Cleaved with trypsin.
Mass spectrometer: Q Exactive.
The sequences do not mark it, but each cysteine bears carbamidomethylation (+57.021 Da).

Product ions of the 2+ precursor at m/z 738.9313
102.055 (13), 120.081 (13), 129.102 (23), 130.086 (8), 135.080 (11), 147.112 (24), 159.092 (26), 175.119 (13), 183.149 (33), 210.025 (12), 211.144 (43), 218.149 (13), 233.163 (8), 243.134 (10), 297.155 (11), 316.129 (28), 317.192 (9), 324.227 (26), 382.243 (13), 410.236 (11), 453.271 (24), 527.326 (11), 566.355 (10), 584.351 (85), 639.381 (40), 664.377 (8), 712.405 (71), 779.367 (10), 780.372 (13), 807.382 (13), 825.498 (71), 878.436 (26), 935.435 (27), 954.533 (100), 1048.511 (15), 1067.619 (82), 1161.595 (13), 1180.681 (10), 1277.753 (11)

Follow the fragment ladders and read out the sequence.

The precursor appears at m/z 738.9313 with charge 2+; its neutral mass is 1475.848 Da.

y-ion ladder, read starting at the C-terminus, from H2O plus a proton (19.018):
y1 175.119: +156.101 = R
y3 317.192: +142.073 = maybe A + A
y5 527.326: +210.134 = a gap, perhaps L/I + P
y6 584.351: +57.025 = G
y7 712.405: +128.054 = Q
y8 825.498: +113.093 = L/I
y9 954.533: +129.035 = E
y10 1067.619: +113.086 = L/I
y12 1277.753: +210.134 = a gap, perhaps L/I + P
From the last y ion to the whole peptide (MH+): 199.10 = a gap, perhaps A + Q

b ladder from the N-terminus, baseline proton = 1.007:
b ion 297.155: +296.148 = unidentified residues
b ion 410.236: +113.081 = L/I

The complement of y 1277.753 lies 97.05 from b 297.155: P

Putting the steps together: <199.10>PLLELQG<210.134><142.073>R. This is not a full sequence. Any L could be I.

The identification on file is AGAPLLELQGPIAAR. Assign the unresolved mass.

Gap 199.10 -> AGA (199.096)
Gap 210.134 -> PI (210.137)
Gap 142.073 -> AA (142.074)
Its calculated mass is 1475.846 Da, and the precursor gives 1475.848.

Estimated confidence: secure
Marked peaks: immonium E = 102.055, y1 = 175.119, internal PL-CO = 183.149, internal PL = 211.144, internal LE = 243.134, b4 = 297.155, y3 = 317.192, internal PLL = 324.227, a5 = 382.243, b5 = 410.236, internal PLLE = 453.271, y5 = 527.326, internal PLLEL = 566.355, y6 = 584.351, y12++ = 639.381, y7 = 712.405, y8 = 825.498, y9 = 954.533, y10 = 1067.619, y12 = 1277.753